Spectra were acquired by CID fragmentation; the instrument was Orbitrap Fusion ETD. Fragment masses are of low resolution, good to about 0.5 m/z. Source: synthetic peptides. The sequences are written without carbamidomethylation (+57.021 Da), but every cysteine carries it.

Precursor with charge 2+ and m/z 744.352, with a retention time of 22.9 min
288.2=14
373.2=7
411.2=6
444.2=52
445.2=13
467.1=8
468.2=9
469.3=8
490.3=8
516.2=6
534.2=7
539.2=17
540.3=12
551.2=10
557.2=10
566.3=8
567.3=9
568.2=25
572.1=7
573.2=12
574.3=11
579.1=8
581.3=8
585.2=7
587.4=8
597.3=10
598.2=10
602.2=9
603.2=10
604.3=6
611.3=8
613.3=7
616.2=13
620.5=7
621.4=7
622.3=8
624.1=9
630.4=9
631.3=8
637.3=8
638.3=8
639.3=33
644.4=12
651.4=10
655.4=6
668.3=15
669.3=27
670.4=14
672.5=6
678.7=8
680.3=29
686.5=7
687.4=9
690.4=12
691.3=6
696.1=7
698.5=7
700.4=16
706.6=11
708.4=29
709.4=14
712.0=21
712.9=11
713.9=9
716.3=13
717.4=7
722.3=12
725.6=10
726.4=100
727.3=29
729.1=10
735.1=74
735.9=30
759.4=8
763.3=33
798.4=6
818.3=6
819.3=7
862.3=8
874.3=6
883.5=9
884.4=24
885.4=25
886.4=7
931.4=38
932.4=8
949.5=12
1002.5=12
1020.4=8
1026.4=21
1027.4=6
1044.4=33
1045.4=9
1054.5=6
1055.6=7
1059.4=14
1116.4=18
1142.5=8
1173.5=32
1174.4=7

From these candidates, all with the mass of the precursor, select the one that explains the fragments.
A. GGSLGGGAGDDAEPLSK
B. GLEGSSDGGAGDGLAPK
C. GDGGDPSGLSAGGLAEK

The answer is A.

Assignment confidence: high, 99%
Annotation: y4 444.2, y5 573.2, y6 644.4, y7 759.4, y8 874.3, y9 931.4, y10 1002.5, y11 1059.4, y12 1116.4, y13 1173.5, y13^2 587.4, y15^2 687.4, b8 557.2, b13 1044.4, b6-H2O 411.2, b7-H2O 468.2, b8-H2O 539.2, b13-H2O 1026.4, precursor-H2O^2 735.1, y4 M+1 445.2, y9 M+1 932.4, b13-H2O M+1 1027.4, b13 M+1 1045.4, y13 M+1 1174.4